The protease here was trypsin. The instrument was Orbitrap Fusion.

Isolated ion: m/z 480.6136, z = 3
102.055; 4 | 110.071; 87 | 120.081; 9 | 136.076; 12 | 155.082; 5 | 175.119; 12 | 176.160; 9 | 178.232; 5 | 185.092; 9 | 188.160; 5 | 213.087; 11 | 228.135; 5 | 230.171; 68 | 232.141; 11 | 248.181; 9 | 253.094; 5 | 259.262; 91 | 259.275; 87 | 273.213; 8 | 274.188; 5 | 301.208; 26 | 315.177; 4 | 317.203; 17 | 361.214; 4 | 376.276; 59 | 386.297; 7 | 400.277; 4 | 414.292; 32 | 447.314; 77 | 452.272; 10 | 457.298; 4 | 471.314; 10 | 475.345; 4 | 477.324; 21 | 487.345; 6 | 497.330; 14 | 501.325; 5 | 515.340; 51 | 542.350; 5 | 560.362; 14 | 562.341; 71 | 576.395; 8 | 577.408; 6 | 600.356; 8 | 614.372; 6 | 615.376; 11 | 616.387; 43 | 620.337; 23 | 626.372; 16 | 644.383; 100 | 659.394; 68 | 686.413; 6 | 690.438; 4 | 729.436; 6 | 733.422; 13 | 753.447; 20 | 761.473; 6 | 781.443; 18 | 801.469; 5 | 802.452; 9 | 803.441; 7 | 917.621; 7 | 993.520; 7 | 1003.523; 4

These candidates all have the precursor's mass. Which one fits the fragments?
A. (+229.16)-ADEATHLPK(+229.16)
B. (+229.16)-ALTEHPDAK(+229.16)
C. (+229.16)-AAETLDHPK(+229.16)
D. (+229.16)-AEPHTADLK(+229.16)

Result: B, (+229.16)-ALTEHPDAK(+229.16).

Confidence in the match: confident
Assignments: 102.06 -> imm. E; 110.07 -> imm. H; 185.09 -> internal PD-28; 213.09 -> internal PD; 230.17 -> tag ion; 273.21 -> a1; 301.21 -> b1; 376.28 -> y1; 386.30 -> a2; 414.29 -> b2; 447.31 -> y2; 487.35 -> a3; 497.33 -> b3-18; 515.34 -> b3; 562.34 -> y3; 616.39 -> a4; 626.37 -> b4-18; 644.38 -> b4; 659.39 -> y4; 753.45 -> a5; 781.44 -> b5; 993.52 -> b7